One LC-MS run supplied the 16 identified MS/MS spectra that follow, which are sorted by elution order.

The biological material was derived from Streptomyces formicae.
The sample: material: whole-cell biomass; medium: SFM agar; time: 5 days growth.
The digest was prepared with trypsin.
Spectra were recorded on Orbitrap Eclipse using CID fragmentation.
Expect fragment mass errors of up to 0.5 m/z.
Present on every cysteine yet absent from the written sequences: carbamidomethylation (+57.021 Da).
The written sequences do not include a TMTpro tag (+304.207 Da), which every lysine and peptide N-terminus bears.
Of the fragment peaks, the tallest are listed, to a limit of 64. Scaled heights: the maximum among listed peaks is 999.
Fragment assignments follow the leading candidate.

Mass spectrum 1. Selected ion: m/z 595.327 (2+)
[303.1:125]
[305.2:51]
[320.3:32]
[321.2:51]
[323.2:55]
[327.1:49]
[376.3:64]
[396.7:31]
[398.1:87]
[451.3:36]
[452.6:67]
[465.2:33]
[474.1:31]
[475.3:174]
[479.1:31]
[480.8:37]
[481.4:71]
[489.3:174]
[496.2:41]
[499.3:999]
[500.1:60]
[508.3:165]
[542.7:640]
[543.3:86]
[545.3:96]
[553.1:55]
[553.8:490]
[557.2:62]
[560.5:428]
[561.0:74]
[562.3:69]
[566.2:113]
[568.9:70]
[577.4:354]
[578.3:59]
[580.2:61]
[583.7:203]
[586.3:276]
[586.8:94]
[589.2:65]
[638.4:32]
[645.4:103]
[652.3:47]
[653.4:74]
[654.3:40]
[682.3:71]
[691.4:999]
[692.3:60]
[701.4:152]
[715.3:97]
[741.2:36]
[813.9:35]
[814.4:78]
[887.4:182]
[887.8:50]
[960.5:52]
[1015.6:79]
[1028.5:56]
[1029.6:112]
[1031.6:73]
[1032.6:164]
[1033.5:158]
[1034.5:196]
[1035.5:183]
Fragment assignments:
y2 +QR: 303.1
y4 +GE: 489.3
y6 +PE: 715.3
y7 +V: 814.4
b1 +A: 376.3
b2 +V: 475.3
b4 +PE: 701.4
b6 +GE: 887.4
b7 +Q: 1015.6
parent-H2O++: 586.3
Best candidate: AVPEGEQR
Confidence in the match: 90%
Other possibilities: -
Protein: ATP-grasp domain-containing protein (KY5_4723, A0A291QDG3)
Protein positions: 345-352

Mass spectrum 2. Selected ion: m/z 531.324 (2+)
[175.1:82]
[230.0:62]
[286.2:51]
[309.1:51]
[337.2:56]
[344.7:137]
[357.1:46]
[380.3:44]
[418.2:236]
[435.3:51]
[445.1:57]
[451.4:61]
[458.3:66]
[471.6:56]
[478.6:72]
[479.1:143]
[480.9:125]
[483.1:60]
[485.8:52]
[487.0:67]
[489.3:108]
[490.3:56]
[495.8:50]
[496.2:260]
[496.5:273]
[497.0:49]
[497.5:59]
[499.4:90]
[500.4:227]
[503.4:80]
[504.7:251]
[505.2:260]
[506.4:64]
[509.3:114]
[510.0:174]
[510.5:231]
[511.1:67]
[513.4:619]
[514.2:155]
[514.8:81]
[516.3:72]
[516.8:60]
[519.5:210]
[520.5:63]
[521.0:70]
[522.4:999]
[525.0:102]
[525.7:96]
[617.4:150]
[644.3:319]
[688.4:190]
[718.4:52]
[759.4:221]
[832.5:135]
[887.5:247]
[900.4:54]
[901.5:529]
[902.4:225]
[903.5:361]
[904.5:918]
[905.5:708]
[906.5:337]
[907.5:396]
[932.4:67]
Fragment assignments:
y1 +R: 175.1
y6: 644.3
b1 +L: 418.2
b2 +A: 489.3
b3 +Q: 617.4
b4 +A: 688.4
b5 +A: 759.4
b6 +Q: 887.5
y2-NH3: 286.2
parent-H2O++: 522.4
Best candidate: LAQAAQR
Confidence in the match: 99%
Other possibilities: -
Protein: Secreted protein (KY5_5970c, A0A291QHF6)
Protein positions: 53-59

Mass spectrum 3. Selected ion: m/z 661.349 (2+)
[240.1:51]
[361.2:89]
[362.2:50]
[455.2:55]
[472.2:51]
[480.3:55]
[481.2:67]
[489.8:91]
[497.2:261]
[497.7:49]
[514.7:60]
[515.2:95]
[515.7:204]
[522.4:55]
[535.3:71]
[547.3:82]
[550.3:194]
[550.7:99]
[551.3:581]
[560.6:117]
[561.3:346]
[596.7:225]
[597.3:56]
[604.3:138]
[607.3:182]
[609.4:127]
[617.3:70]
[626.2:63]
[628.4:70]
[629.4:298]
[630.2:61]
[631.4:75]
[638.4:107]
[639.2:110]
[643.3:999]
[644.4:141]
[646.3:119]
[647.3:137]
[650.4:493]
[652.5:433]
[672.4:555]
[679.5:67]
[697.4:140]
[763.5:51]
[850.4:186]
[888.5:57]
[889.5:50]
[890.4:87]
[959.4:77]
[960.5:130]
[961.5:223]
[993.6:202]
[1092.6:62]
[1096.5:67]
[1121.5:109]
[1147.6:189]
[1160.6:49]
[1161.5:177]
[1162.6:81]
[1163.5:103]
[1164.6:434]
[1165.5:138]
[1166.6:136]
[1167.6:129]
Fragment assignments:
y4: 472.2
y6 +LS: 672.4
b2 +TE: 535.3
b3 +D: 650.4
b4 +L: 763.5
b5 +S: 850.4
b8 +PAE: 1147.6
y4-NH3: 455.2
parent-H2O++: 652.5
Best candidate: TEDLSPAER
Confidence in the match: 99%
Other possibilities: -

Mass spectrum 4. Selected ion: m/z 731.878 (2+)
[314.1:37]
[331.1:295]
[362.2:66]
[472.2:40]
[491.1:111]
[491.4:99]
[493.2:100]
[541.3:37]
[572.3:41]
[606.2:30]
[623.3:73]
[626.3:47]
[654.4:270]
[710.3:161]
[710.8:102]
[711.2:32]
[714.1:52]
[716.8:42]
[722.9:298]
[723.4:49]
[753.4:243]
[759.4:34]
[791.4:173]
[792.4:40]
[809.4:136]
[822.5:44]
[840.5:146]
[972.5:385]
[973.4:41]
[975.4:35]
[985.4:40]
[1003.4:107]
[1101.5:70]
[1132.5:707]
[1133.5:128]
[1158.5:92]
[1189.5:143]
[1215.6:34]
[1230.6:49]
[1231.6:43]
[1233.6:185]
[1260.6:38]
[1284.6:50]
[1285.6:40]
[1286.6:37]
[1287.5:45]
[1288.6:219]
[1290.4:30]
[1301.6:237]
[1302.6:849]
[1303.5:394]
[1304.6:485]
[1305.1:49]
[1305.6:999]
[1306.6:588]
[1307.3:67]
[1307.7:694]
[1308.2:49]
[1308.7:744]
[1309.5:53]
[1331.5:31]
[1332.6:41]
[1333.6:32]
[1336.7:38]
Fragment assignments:
y3 +GVR: 331.1
y5 +YE: 623.3
y6 +S: 710.3
y7 +V: 809.4
y8 +Y: 972.5
y9 +E: 1101.5
b1 +G: 362.2
b2 +E: 491.4
b3 +Y: 654.4
b4 +V: 753.4
b5 +S: 840.5
b6 +Y: 1003.4
b7 +E: 1132.5
b8 +G: 1189.5
b9 +V: 1288.6
y3-NH3: 314.1
y5-NH3: 606.2
y7-H2O: 791.4
b5-H2O: 822.5
b6-H2O: 985.4
a3: 626.3
a9: 1260.6
parent-H2O++: 722.9
y8 13C: 973.4
b7 13C: 1133.5
Best candidate: GEYVSYEGVR
Confidence in the match: 99%
Other possibilities: -
Protein: Luciferase-like protein (KY5_6589c, A0A291QJA2)
Protein positions: 168-177

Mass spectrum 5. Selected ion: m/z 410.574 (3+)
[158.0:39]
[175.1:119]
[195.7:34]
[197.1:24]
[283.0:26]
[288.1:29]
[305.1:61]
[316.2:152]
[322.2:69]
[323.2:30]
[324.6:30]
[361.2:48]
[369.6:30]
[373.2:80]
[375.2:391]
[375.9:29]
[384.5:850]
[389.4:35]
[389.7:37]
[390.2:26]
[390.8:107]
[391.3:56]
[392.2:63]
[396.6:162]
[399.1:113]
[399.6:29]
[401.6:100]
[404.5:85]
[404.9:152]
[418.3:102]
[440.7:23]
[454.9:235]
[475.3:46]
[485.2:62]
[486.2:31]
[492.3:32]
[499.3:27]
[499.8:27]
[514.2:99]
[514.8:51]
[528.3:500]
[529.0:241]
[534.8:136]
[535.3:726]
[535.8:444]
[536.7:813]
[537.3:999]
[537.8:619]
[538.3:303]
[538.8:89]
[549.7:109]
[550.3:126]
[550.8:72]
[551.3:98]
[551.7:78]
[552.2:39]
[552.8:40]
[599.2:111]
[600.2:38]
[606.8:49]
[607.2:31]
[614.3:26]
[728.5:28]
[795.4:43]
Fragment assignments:
y1 +R: 175.1
y2 +F: 322.2
y3 +Y: 485.2
y4 +N: 599.2
b1 +I: 418.3
b2 +G: 475.3
b3++ +R: 316.2
b4++ +N: 373.2
b5++ +Y: 454.9
b6++ +F: 528.3
b3-NH3: 614.3
parent-H2O+++: 404.9
y4 13C: 600.2
Best candidate: IGRNYFR
Confidence in the match: 99%
Other possibilities: -

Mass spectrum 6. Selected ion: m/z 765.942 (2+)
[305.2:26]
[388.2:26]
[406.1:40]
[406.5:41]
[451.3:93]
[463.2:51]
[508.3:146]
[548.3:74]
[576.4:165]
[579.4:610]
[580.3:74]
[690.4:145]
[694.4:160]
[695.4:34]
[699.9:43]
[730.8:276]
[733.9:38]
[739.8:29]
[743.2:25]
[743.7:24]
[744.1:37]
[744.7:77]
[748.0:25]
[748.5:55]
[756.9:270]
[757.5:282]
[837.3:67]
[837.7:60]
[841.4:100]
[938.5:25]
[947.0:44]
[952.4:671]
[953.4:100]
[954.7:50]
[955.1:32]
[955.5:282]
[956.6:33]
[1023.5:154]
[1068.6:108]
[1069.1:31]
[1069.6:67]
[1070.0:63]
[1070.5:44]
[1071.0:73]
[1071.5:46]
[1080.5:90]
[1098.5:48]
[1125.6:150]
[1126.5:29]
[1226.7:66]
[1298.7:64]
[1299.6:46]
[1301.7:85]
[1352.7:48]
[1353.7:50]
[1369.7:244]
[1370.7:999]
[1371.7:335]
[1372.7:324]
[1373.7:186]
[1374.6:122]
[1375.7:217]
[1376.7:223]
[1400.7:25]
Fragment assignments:
y1 +K: 451.3
y2 +G: 508.3
y3 +A: 579.4
y4 +D: 694.4
y5 +F: 841.4
y6 +N: 955.5
y7 +I: 1068.6
y8 +G: 1125.6
b1 +T: 406.1
b2 +G: 463.2
b3 +I: 576.4
b4 +N: 690.4
b6 +FD: 952.4
b7 +A: 1023.5
b8 +G: 1080.5
y6-NH3: 938.5
a3: 548.3
parent-H2O++: 756.9
y3 13C: 580.3
y4 13C: 695.4
b6 13C: 953.4
y6 13C: 956.6
y8 13C: 1126.5
Best candidate: TGINFDAGK
Confidence in the match: 99%
Other possibilities: -
Protein: 2-epi-5-epi-valiolone synthase (KY5_0702, A0A291Q1V0)
Protein positions: 174-182

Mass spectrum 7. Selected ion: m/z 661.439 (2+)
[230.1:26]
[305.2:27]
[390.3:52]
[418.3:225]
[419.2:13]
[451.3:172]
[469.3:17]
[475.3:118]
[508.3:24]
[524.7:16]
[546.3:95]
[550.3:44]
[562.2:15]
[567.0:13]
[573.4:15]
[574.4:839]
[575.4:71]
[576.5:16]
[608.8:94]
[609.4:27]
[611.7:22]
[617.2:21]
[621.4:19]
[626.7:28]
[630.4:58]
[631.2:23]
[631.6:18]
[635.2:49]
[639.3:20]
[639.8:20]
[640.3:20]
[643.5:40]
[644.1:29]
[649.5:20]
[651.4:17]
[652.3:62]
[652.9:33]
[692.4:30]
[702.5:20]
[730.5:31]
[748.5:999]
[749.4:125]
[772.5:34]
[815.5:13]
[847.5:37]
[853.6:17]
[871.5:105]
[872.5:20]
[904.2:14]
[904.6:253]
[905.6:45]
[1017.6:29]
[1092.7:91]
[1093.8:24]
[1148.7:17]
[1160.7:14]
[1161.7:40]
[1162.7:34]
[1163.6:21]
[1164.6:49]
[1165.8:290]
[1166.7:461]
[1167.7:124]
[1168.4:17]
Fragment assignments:
y1 +K: 451.3
y2 +V: 550.3
y3 +T: 651.4
y4 +P: 748.5
y5 +V: 847.5
y6 +G: 904.6
b1 +I: 418.3
b2 +G: 475.3
b3 +V: 574.4
b5 +PT: 772.5
b6 +V: 871.5
y4-H2O: 730.5
a1: 390.3
a3: 546.3
a4: 643.5
parent-H2O++: 652.3
b1 13C: 419.2
b3 13C: 575.4
y4 13C: 749.4
b6 13C: 872.5
y6 13C: 905.6
Best candidate: IGVPTVK
Confidence in the match: 99%
Other possibilities: -
Protein: Secreted protein (KY5_6254c, A0A291QI61)
Protein positions: 108-114

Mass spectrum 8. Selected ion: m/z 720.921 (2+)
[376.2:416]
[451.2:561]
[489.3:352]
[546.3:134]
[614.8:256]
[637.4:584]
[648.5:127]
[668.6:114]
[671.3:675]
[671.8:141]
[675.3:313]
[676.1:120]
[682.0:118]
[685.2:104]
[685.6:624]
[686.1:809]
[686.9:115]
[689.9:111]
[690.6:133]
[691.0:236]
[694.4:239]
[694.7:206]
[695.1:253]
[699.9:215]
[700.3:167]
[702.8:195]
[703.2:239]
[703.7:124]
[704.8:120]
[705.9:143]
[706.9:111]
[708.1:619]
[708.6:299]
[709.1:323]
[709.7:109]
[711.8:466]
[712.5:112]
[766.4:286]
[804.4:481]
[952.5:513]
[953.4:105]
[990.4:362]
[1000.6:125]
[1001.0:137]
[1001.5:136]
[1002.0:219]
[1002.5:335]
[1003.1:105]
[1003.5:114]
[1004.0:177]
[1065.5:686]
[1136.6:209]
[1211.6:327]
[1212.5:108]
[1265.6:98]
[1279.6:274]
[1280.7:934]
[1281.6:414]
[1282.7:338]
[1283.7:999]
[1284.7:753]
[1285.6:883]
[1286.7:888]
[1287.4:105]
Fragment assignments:
y1 +K: 451.2
y2 +W: 637.4
y3 +E: 766.4
y5 +GE: 952.5
y6 +L: 1065.5
b1 +A: 376.2
b2 +L: 489.3
b3 +G: 546.3
b4 +E: 675.3
b5 +E: 804.4
b6 +W: 990.4
parent-H2O++: 711.8
b4 13C: 676.1
y5 13C: 953.4
Best candidate: ALGEEWK
Confidence in the match: 99%
Other possibilities: -
Protein: Isoleucine--tRNA ligase (ileS, A0A291Q6K4)
Protein positions: 269-275

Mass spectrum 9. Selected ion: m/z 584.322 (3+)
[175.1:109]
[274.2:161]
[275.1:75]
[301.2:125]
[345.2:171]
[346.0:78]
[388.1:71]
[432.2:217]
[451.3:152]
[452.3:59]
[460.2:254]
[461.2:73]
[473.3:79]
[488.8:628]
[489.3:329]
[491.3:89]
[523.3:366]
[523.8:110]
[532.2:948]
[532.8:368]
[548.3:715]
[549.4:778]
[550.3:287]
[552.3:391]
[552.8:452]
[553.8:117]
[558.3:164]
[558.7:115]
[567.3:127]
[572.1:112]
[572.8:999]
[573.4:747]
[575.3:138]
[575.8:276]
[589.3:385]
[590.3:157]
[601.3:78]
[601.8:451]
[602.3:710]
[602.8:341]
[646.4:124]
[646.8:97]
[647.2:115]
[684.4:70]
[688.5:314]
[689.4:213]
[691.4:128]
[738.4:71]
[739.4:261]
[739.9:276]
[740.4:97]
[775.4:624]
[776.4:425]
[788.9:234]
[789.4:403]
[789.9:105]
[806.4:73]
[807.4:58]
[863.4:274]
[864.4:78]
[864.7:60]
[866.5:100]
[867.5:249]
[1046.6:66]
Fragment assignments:
y1 +R: 175.1
y2 +V: 274.2
y3 +A: 345.2
y4 +D: 460.2
y5 +E: 589.3
y6 +V: 688.5
y7 +S: 775.4
y7++: 388.1
b2 +SV: 491.3
b4 +TV: 691.4
b5 +D: 806.4
b6 +G: 863.4
b6++: 432.2
b7++ +L: 488.8
b8++ +S: 532.2
b10++ +VE: 646.4
b12++ +DA: 739.4
b13++ +V: 789.4
b8-H2O++: 523.3
y4 13C: 461.2
y5 13C: 590.3
b6 13C: 864.4
Best candidate: SVTVDGLSVEDAVR
Confidence in the match: 90%
Other possibilities: -
Protein: N-acetylglucosamine-6-phosphate deacetylase (KY5_3681, A0A291QAH9)
Protein positions: 316-329

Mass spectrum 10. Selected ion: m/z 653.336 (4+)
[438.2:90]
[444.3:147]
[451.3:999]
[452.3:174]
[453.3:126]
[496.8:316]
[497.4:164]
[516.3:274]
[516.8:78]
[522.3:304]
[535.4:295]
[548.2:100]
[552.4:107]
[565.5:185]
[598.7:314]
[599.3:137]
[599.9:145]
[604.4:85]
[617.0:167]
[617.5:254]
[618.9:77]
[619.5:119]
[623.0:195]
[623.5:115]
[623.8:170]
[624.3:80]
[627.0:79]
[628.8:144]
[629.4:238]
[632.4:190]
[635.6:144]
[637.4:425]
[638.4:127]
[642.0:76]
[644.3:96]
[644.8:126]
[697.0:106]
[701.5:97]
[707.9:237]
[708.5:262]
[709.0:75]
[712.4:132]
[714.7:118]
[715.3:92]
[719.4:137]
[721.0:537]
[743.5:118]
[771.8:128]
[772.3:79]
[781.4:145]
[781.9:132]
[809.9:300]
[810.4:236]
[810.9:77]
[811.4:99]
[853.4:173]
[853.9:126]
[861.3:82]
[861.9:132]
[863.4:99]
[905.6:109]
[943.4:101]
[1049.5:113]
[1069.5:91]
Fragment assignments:
y1 +K: 451.3
y2 +A: 522.3
y3 +D: 637.4
y4 +A: 708.5
y7 +PTY: 1069.5
y7++: 535.4
y10++ +TDE: 707.9
y11++ +F: 781.4
y12++ +G: 809.9
b3 +VVE: 632.4
b4 +S: 719.4
b5 +W: 905.6
b6++ +S: 496.8
b7 +G: 1049.5
b4-H2O: 701.5
y13++ or y5-H2O: 853.4
y1 13C: 452.3
y3 13C: 638.4
Best candidate: VVESWSGFTDEPTYADAK
Confidence in the match: 99%
Other possibilities: -
Protein: ATP synthase gamma chain (atpG, A0A291QG19)
Protein positions: 134-151

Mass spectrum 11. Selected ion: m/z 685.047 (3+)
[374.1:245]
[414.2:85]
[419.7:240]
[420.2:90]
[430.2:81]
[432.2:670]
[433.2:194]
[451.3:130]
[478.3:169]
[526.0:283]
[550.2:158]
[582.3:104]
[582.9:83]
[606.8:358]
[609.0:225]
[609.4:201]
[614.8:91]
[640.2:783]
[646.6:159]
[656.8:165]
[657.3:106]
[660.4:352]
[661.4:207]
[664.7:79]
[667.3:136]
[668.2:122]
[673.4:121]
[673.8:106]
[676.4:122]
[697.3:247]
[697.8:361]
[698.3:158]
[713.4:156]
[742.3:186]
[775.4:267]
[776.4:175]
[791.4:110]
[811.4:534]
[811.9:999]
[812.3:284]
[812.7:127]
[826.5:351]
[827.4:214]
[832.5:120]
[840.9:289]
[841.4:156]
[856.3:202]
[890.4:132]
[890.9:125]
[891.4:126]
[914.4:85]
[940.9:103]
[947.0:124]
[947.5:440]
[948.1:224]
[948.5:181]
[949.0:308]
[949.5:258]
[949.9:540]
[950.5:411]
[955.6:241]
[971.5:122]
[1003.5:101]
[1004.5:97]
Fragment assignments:
y4: 432.2
y6 +LD: 660.4
y7 +D: 775.4
y9 +LD: 1003.5
b6++: 526.0
b7++ +L: 582.3
b8++ +D: 640.2
b9++ +D: 697.8
b11++ +LD: 811.9
y4-H2O: 414.2
y12-NH3++: 664.7
y8 or b13++: 890.4
y4 13C: 433.2
Best candidate: TRFEIVLDDLDGTVR
Confidence in the match: 90%
Other possibilities: -
Protein: Uncharacterized protein (KY5_4624, A0A291QDF6)
Protein positions: 83-97

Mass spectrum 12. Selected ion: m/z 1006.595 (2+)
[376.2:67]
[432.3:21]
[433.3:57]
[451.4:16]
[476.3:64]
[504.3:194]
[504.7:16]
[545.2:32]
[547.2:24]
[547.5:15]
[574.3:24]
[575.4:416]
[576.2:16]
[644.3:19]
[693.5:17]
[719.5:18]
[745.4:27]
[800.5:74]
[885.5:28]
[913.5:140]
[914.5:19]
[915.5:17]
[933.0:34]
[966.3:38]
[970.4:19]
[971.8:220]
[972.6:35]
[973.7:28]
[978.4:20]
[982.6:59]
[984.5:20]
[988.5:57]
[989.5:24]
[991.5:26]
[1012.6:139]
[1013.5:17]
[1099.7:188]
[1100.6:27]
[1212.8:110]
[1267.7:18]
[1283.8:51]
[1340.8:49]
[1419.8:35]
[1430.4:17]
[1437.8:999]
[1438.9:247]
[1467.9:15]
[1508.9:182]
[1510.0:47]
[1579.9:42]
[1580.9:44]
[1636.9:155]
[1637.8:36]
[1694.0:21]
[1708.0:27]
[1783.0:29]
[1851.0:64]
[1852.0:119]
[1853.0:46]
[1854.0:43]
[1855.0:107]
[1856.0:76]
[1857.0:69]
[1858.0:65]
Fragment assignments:
y4: 432.3
y5 +L: 545.2
y7 +TV: 745.4
y10 +PGL: 1012.6
y11 +S: 1099.7
y12 +L: 1212.8
y13 +A: 1283.8
y15 +PG: 1437.8
y16 +A: 1508.9
y17 +A: 1579.9
y18 +G: 1636.9
b1 +A: 376.2
b2 +G: 433.3
b3 +A: 504.3
b4 +A: 575.4
b7 +PGA: 800.5
b8 +L: 913.5
b12: 1267.7
b14 +TV: 1467.9
b15 +L: 1580.9
b16 +L: 1694.0
y15-H2O: 1419.8
b9-H2O: 982.6
a3: 476.3
a8: 885.5
b4 13C: 576.2
b8 13C: 914.5
y10 13C: 1013.5
y11 13C: 1100.6
y15 13C: 1438.9
y16 13C: 1510.0
y18 13C: 1637.8
Best candidate: AGAAPGALSPGLTVLLSGR
Confidence in the match: 99%
Other possibilities: -
Protein: Glutamate racemase (KY5_0835c, A0A291Q2V4)
Protein positions: 229-247

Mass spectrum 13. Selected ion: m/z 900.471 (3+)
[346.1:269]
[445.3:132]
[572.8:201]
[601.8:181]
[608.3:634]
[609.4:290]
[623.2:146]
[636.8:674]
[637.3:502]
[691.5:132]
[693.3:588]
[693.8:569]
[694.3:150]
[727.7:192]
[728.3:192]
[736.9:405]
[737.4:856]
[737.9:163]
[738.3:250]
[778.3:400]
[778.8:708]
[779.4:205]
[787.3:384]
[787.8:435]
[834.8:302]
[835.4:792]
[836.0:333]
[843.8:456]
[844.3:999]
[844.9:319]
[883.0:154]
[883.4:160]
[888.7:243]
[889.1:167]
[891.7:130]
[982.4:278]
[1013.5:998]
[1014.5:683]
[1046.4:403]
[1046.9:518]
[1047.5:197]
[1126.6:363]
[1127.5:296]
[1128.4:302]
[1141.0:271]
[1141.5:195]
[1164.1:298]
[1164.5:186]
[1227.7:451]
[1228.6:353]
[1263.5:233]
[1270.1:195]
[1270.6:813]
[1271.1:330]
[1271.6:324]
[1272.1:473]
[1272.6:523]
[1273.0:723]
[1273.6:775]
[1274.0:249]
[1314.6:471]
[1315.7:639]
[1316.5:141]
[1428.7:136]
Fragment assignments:
y4: 445.3
y5 +Y: 608.3
y6 +E: 737.4
y8 +LY: 1013.5
y9 +L: 1126.6
y10 +T: 1227.7
y11 +S: 1314.6
y14++ +GAL: 778.3
y20++: 1141.0
b3++ +DRD: 346.1
b7++: 572.8
b8++ +G: 601.8
b9 +A: 1272.6
b9++: 636.8
b10++ +L: 693.3
b11++ +S: 736.9
b12++ +T: 787.8
b13++ +L: 844.3
b15++ +LY: 982.4
b16++ +E: 1046.9
b17++ +Y: 1128.4
b18++ +A: 1164.1
b20++ +AQ: 1263.5
y7-NH3: 883.4
y16-H2O++: 883.0
b11-NH3++ or b11-H2O++: 728.3
b14-H2O++ or y16++: 891.7
y5 13C: 609.4
y8 13C: 1014.5
y10 13C: 1228.6
Best candidate: DRDPEVQGALSTLLYEYAAQR
Confidence in the match: 99%
Other possibilities: -
Protein: Transcriptional regulator, ArsR family (KY5_3076, A0A291Q9I3)
Protein positions: 100-120

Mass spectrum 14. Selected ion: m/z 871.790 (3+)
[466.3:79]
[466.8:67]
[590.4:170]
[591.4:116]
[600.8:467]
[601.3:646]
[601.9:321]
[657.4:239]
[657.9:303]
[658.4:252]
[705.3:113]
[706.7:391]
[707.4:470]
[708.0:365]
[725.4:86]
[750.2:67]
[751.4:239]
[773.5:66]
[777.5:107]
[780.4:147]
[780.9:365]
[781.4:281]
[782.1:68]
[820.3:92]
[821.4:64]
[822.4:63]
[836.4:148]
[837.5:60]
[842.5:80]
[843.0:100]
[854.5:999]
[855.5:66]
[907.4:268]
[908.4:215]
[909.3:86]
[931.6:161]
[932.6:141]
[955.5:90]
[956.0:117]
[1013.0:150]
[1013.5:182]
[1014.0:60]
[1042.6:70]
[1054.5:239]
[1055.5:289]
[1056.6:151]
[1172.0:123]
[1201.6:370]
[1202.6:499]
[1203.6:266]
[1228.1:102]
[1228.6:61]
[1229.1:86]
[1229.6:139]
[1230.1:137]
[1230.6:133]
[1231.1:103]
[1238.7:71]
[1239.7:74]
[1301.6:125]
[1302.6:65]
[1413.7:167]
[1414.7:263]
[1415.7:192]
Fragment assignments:
y5: 590.4
y6 +D: 705.3
y7 +D: 820.3
y8 +S: 907.4
y9 +F: 1054.5
y10 +F: 1201.6
y10++: 601.3
y12 +LV: 1413.7
b5: 931.6
b5++: 466.3
b8++ +PGD: 600.8
b9++ +L: 657.4
b11++ +VF: 780.9
y12++ or b10++: 707.4
Best candidate: RDELLPGDLVFFSDDLTNSR
Confidence in the match: 90%
Other possibilities: -
Protein: Putative secreted transglycosylase (KY5_3820c, A0A291QB95)
Protein positions: 264-283

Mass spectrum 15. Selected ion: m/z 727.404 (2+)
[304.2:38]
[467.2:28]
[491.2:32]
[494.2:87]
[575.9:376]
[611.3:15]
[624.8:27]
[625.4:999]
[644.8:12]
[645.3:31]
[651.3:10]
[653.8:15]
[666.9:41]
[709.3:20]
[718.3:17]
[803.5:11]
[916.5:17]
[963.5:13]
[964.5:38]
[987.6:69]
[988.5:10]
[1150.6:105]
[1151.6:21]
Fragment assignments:
y2 +VW: 304.2
y3 +Y: 467.2
b6: 803.5
b7 +L: 916.5
b8 +A: 987.6
b8++: 494.2
b9 +Y: 1150.6
b8 13C: 988.5
b9 13C: 1151.6
Best candidate: GVGGEVLAYVW
Confidence in the match: 90%
Other possibilities: -
Protein: Small ribosomal subunit protein uS8 (rpsH, A0ABY3WJI4)
Protein positions: 122-132

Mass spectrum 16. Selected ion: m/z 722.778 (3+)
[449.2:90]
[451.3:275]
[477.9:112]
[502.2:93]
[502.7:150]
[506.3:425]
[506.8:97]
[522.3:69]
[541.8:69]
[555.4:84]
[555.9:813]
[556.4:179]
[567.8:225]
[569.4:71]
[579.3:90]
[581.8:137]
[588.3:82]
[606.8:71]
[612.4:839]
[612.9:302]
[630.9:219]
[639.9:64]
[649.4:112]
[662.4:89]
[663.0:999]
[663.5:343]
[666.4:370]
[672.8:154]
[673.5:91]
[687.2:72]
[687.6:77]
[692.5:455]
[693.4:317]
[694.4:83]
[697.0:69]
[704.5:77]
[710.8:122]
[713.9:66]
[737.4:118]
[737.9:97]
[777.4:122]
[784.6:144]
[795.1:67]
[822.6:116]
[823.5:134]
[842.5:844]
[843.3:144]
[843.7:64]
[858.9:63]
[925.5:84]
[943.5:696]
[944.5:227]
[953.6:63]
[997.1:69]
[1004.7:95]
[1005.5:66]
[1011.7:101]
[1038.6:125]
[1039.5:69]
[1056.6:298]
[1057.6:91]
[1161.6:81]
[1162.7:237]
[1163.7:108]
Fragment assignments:
y8: 842.5
y9 +T: 943.5
y10 +L: 1056.6
y12++ +GV: 606.8
b3 +LGL: 588.3
b5 +PV: 784.6
b8 +LGG: 1011.7
b9++ +V: 555.9
b10++ +L: 612.4
b11++ +T: 663.0
y11-H2O++: 569.4
b16++ or y9-H2O: 925.5
y8 13C: 843.3
y9 13C: 944.5
y10 13C: 1057.6
Best candidate: LGLPVLGGVLTPTDVIAAR
Confidence in the match: 90%
Other possibilities: -
Protein: 4-hydroxy-2-oxoglutarate aldolase, 2-dehydro-3-deoxyphosphogluconate aldolase (KY5_2434, A0A291Q768)
Protein positions: 103-121